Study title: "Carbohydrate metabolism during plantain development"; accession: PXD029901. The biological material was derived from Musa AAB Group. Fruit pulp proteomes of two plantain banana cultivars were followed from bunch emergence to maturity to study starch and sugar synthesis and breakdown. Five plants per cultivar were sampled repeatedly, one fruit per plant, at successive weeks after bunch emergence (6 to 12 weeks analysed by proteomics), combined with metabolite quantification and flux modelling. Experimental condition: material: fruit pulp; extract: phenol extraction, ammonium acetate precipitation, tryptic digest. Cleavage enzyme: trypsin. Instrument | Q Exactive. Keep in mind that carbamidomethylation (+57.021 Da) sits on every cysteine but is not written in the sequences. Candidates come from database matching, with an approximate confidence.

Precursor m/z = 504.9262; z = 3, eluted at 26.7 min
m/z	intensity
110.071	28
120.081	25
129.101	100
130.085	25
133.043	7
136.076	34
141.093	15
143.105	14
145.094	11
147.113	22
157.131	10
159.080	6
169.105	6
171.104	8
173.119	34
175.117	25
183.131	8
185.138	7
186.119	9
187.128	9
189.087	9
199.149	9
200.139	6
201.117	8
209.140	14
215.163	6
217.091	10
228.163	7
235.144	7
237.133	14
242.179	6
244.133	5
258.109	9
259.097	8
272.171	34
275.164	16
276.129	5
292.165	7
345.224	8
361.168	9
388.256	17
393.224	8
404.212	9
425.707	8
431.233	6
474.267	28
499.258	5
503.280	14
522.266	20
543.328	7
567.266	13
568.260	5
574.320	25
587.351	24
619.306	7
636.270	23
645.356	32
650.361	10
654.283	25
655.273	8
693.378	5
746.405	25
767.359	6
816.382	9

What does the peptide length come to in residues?
Length: 16 residues.

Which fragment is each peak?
[(110.07, "imm(H)"), (129.10, "y_1-H2O"), (130.09, "y_1-NH3"), (147.11, "y_1"), (186.12, "y_4-NH3++"), (200.14, "y_2-H2O"), (209.14, "a_2"), (237.13, "b_2"), (258.11, "int. AAD"), (388.26, "y_4"), (425.71, "b_9-H2O++"), (499.26, "p-NH3+++"), (503.28, "y_5"), (574.32, "y_6"), (636.27, "b_7-H2O"), (645.36, "y_7"), (654.28, "b_7"), (746.41, "y_8"), (767.36, "b_8")]

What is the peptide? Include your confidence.
HVADSGSLTAADLGAK (99%)

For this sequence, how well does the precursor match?
Against the calculated m/z of 504.9266, the error is -0.8 ppm.

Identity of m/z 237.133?
The m/z 237.133 peak is b_2, meaning the first 2 residues (HV), charge 1+.

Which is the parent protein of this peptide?
Cysteine proteinase inhibitor (GSMUA_199120.1, A0A8D7AHP0, Musa acuminata), residues 123 to 138 (not unique: other genes encoding it, 1).

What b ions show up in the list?
b2, b7 and b8.